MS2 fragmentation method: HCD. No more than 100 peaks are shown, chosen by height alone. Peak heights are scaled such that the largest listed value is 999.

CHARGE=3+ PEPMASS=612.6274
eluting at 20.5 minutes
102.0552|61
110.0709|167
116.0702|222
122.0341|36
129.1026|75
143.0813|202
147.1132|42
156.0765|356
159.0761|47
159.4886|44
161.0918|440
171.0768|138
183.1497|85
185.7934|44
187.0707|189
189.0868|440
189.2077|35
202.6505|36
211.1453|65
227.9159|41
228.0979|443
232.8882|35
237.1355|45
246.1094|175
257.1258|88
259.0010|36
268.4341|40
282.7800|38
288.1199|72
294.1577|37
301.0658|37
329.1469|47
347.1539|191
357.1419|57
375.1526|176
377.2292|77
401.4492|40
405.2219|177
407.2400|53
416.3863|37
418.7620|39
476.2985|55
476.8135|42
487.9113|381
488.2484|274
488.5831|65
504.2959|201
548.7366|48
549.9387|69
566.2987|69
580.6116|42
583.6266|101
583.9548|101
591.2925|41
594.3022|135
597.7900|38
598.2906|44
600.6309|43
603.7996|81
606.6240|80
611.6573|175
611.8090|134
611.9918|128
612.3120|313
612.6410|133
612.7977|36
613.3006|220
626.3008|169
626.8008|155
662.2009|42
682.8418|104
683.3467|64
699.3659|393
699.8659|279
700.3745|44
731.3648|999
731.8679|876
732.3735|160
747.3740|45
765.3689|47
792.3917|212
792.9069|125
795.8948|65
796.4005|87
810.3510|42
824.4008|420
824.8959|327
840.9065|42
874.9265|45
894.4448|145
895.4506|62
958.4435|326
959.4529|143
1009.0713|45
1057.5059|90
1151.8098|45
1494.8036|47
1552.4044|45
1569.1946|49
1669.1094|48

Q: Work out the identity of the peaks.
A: 156.08 [y1 +H], 257.13 [y2 +T], 958.44 [y8], 1057.51 [y9 +V], 597.79 [y10^2+ +H], 626.30 [y11^2+ +G], 682.84 [y12^2+ +L], 731.36 [y13^2+ +P], 795.89 [y14^2+ +E], 824.40 [y15^2+ +G], 549.94 [y15^3+], 874.93 [y16^2+ +T], 189.09 [b2 +ST], 246.11 [b3 +G], 375.15 [b4 +E], 840.91 [b16^2+], 894.44 [y8-64], 594.30 [y11-64^2+], 699.37 [y13-64^2+], 171.08 [b2-18], 228.10 [b3-18], 357.14 [b4-18], 161.09 [a2], 606.62 [parent-18^3+], 159.08 [int(TG)], 183.15 [int(PL-28)], 187.07 [int(GE)], 211.15 [int(PL)], 237.14 [int(HV)], 288.12 [int(TGE)], 294.16 [int(GHV)], 407.24 [int(LGHV)], 504.30 [int(PLGHV)], 102.06 [Imm-E], 110.07 [Imm-H], 598.29 [y10^2+ isotope], 626.80 [y11^2+ isotope], 683.35 [y12^2+ isotope], 699.87 [y13-64^2+ isotope], 731.87 [y13^2+ isotope], 732.37 [y13^2+ 2nd isotope], 796.40 [y14^2+ isotope], 824.90 [y15^2+ isotope], 895.45 [y8-64 isotope], 959.45 [y8 isotope]

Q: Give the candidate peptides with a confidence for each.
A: STGEPLGHVPARM[Oxidation]ETTH, high, 99%